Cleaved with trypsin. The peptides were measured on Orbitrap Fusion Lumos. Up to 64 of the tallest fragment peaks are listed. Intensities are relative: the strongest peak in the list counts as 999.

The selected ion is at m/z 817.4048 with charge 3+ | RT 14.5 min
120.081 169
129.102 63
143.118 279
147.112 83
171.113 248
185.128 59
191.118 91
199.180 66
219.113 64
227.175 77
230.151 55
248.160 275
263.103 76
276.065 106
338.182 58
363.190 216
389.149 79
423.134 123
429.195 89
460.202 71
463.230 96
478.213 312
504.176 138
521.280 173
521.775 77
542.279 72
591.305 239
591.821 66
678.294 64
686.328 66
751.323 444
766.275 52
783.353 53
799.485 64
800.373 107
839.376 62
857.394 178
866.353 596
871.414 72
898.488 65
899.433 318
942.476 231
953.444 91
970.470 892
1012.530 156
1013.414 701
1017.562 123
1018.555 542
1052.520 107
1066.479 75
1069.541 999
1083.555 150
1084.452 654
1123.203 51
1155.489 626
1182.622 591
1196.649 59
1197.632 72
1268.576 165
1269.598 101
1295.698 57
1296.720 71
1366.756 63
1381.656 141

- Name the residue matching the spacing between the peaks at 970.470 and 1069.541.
  Measured gap 99.071 versus residue mass 99.068: a match to valine (V).

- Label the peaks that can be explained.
  147.112 is y1 | 248.160 is y2 | 363.190 is y3 | 478.213 is y4 | 591.305 is y5 | 751.323 is y6 | 866.353 is y7 | 1013.414 is y8 | 1084.452 is y9 | 1155.489 is y10 | 1268.576 is y11 | 1381.656 is y12 | 171.113 is b2 | 857.394 is b8 | 429.195 is b8^2+ | 970.470 is b9 | 1069.541 is b10 | 1182.622 is b11 | 591.821 is b11^2+ | 1295.698 is b12 | 1366.756 is b13 | 129.102 is y1-H2O | 230.151 is y2-H2O | 460.202 is y4-H2O | 839.376 is b8-H2O | 953.444 is b9-NH3 | 1052.520 is b10-NH3 | 143.118 is a2 | 942.476 is a9 | 185.128 is LA internal | 191.118 is AF-CO internal | 199.180 is LL-CO internal | 219.113 is AF internal | 227.175 is LL internal | 263.103 is FD internal | 276.065 is DC[+57.0215] internal | 338.182 is SHL internal | 389.149 is DC[+57.0215]I internal | 423.134 is FDC[+57.0215] internal | 504.176 is DC[+57.0215]ID internal | 120.081 is imm. F

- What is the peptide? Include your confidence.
    VANGQYSHLVLLAAFDC[+57.0215]IDDTK | 0.99

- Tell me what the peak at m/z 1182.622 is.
  The ion b11 gives the peak at m/z 1182.622; it corresponds to the first 11 residues (VANGQYSHLVL), charge 1+.

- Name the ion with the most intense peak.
  The peak at m/z 1069.541 is b10: the first 10 residues (VANGQYSHLV), charge 1+.

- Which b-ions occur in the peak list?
  b2, b8, b9, b10, b11, b12 and b13.

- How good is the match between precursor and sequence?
  The deviation from the calculated m/z of 817.4055 is -0.9 ppm.